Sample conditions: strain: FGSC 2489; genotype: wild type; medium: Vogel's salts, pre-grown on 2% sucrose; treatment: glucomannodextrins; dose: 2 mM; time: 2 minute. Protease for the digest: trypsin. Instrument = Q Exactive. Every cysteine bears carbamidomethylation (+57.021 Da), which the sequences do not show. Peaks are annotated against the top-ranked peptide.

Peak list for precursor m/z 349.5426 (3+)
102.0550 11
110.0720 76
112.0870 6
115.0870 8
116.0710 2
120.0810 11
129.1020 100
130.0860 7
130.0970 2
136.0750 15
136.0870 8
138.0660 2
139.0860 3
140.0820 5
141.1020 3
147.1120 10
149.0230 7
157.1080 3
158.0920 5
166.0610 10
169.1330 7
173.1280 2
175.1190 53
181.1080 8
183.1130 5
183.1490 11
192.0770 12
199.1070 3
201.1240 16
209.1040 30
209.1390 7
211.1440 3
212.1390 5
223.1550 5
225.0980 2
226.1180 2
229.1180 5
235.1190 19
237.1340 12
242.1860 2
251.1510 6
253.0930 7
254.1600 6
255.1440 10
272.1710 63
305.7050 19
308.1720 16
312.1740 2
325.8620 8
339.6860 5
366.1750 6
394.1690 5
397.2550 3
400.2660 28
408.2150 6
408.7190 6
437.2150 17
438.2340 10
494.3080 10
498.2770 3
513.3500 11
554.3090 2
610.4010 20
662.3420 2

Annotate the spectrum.
* 110.07 = Imm-H
* 272.17 = y2
* 175.12 = y1
* 209.10 = b2
* 400.27 = y3
* 610.40 = y5
* 305.71 = y5++
* 437.22 = b4
* 308.17 = b3
* 201.12 = int VE-CO
* 237.13 = int HV
* 183.15 = int PL-CO
* 513.35 = y4
* 102.06 = Imm-E
* 255.14 = y2-NH3
* 181.11 = a2
* 325.86 = y8+++
* 209.14 = int HV-CO
* 366.18 = int HVE
* 254.16 = y2-H2O
* 112.09 = Imm-R-NH3
* 229.12 = int VE
* 158.09 = y1-NH3
* 157.11 = y1-H2O
* 211.14 = int PL
* 242.19 = int LK

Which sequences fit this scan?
{"AHVEPLKPR": "firm"}